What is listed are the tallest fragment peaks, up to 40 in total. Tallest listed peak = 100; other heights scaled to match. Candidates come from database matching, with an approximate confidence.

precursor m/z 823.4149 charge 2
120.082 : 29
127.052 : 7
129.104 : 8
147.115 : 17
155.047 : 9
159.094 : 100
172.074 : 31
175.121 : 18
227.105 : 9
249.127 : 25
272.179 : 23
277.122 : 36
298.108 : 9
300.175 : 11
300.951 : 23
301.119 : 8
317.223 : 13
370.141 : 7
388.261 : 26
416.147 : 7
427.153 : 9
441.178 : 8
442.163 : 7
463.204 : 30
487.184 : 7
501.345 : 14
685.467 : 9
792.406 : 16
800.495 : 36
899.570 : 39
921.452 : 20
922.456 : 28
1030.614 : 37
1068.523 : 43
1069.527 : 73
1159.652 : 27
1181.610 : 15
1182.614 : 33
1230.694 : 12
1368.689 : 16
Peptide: GNT[Formyl]DAEMVDALIAAVK, probability 0.90
Mods: formylation on T3 | Chemical formula: C69H116N18O26S | Monoisotopic mass: 1644.8029 Da | Precursor error: +7.5 ppm | Cleavages seen: 12 of 15 | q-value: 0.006 | Protein: Aldehyde-alcohol dehydrogenase (adhE, A0AB35G039) | Precursor neutral mass: 1644.815 Da | Order not fixed by the main ion series: G1-N2, A10-L11, A14-V15
What each peak is: 899.570 -> y9 | 1030.614 -> y10 | 800.495 -> y8 | 172.074 -> b2 | 1159.652 -> y11 | 388.261 -> y4 | 147.115 -> y1 | 501.345 -> y5 | 317.223 -> y3 | 1230.694 -> y12 | 685.467 -> y7 | 155.047 -> b2-NH3 | 129.104 -> y1-H2O | 301.119 -> b3 | 416.147 -> b4 | 487.184 -> b5

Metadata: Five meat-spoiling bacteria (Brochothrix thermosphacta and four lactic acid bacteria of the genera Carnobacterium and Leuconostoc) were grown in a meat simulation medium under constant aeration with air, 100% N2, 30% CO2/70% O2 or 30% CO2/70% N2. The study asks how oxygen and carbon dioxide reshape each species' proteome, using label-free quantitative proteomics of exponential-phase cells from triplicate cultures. The sample: material: bacterial cells; medium: meat simulation medium; time: exponential growth phase. Protease used: trypsin. Fragmentation: HCD; instrument: Q Exactive HF-X.